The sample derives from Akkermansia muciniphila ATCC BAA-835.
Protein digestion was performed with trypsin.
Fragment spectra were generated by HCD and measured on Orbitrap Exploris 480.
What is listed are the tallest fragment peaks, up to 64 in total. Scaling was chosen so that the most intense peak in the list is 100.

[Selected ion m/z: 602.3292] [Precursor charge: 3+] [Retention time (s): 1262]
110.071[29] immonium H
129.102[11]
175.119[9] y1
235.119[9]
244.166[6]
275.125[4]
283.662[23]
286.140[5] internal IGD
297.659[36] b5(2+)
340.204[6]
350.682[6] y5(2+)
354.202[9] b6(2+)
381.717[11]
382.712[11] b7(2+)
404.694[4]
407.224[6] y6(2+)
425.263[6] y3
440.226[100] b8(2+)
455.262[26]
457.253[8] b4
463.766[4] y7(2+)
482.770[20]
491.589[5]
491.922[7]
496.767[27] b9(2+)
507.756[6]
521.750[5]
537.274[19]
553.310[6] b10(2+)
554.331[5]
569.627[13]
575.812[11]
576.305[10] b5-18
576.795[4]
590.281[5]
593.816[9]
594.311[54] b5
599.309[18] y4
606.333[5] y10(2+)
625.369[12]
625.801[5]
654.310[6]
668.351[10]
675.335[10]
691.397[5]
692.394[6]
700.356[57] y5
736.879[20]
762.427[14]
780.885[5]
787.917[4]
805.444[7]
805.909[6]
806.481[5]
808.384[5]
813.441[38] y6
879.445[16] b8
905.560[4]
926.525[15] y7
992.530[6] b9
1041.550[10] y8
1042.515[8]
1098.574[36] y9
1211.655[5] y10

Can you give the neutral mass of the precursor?
By the relation M = (m/z − 1.00728) × 3, M is 1803.966 Da.

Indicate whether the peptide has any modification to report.
Yes, as follows: propionamide on C12.

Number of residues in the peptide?
15 amino acid residues.

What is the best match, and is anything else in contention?
TRQAHIGDIITC(+71.04)HIR, fairly high

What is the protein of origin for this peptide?
Large ribosomal subunit protein uL14 (rplN, B2UMS9), residues 29 to 43.

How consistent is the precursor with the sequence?
The computed m/z is 602.3248; the error is therefore +7.3 ppm.

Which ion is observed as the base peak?
m/z 440.226 is identified as b8(2+), representing the first 8 residues (TRQAHIGD), charge 2+.

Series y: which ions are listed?
y1, y3, y4, y5, y6, y7, y8, y9 and y10.